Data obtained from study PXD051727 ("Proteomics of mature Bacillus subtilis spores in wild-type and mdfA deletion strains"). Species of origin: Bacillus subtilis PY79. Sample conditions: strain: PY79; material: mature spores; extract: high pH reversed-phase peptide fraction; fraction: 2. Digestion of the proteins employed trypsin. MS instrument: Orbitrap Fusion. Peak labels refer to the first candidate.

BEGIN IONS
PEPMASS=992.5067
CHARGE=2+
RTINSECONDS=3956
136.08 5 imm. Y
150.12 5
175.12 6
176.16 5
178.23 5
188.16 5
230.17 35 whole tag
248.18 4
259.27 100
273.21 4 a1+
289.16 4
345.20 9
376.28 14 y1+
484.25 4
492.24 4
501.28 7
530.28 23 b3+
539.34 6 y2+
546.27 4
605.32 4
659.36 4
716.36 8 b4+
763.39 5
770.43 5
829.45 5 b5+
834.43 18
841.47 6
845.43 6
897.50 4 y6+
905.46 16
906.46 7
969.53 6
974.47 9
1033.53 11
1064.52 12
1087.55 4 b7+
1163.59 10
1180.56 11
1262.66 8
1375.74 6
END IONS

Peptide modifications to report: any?
Yes. Modification list: a TMT 6/10/11-plex tag on the N-terminus and a TMT 6/10/11-plex tag on K13.

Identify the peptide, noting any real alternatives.
1. (+229.16)-ANDWIEETGAEYK(+229.16) [near certain, 99%]